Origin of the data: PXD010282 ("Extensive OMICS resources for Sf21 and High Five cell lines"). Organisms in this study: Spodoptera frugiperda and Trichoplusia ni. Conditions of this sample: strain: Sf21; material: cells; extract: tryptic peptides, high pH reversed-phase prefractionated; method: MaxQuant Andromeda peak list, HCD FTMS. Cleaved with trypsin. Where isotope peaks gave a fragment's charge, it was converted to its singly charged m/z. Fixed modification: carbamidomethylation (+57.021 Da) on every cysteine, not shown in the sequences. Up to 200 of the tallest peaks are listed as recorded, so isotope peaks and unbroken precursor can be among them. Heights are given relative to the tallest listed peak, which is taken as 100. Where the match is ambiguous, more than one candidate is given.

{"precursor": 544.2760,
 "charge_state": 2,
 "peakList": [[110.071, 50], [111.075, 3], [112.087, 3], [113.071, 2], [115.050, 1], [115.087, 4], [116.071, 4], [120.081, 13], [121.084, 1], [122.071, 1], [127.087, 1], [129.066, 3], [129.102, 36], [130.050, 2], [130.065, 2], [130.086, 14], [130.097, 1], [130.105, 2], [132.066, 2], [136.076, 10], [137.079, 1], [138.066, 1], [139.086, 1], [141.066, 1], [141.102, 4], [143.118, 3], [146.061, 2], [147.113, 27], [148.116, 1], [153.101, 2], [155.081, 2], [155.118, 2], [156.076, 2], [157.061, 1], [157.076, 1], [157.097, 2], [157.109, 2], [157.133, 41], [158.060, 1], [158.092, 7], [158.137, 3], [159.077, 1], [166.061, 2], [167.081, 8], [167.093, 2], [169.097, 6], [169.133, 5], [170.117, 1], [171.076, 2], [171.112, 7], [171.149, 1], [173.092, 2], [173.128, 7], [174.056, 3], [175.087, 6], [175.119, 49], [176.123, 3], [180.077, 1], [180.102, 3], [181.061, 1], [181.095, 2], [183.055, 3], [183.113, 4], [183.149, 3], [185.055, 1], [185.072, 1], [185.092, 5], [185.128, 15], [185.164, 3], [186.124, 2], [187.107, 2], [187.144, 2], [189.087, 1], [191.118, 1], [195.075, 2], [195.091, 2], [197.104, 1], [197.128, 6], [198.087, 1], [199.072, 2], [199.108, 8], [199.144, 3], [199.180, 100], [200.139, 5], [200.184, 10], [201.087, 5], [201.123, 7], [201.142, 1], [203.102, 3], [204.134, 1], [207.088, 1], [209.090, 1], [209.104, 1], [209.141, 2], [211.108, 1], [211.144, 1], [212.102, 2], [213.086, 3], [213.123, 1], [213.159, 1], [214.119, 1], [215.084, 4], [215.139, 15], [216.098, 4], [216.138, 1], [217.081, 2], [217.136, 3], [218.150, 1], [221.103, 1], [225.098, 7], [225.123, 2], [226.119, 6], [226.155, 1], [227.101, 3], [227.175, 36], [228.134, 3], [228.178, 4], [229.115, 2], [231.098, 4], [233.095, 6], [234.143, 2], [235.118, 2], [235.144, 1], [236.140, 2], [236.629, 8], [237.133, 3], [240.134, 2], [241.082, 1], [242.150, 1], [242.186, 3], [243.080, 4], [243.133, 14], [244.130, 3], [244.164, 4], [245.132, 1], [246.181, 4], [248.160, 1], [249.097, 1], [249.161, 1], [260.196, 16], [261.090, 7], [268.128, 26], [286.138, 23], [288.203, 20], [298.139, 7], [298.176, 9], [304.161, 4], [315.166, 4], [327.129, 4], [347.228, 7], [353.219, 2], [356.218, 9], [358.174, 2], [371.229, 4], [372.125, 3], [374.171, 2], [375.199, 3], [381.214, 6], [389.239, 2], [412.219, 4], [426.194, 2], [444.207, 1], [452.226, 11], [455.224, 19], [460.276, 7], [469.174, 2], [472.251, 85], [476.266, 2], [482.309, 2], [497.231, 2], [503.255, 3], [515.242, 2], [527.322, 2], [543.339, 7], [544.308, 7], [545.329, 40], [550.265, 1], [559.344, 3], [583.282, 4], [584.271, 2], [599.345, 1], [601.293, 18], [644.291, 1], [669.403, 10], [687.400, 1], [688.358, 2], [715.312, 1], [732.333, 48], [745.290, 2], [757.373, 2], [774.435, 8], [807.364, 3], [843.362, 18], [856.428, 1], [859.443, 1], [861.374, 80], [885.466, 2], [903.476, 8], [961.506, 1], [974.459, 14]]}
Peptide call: LLEMEPAER
Conf.: almost certain, 99%
Modified residues: none
Bond coverage: 8 of 8
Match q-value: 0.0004
Observed mass: 1086.537 Da
Labelled peaks: 175.12 = y1, 304.16 = y2, 375.20 = y3, 472.25 = y4, 236.63 = y4^2, 601.29 = y5, 732.33 = y6, 861.37 = y7, 974.46 = y8, 227.18 = b2, 356.22 = b3, 157.11 = y1-H2O, 158.09 = y1-NH3, 358.17 = y3-NH3, 455.22 = y4-NH3, 583.28 = y5-H2O, 584.27 = y5-NH3, 715.31 = y6-NH3, 843.36 = y7-H2O, 199.18 = a2, 141.10 = int PA-CO, 169.10 = int PA, 173.09 = int AE-CO, 199.11 = int EP-CO, 201.09 = int AE, 209.09 = int EP-H2O, 215.14 = int LE-CO, 225.12 = int LE-H2O, 227.10 = int EP, 233.10 = int EM-CO, 243.08 = int EM-H2O, 243.13 = int LE, 261.09 = int EM, 298.14 = int EPA, 374.17 = int LEM, 112.09 = R-NH3 immonium, 176.12 = y1+i, 200.18 = a2+i, 228.18 = b2+i, 237.13 = y4^2+i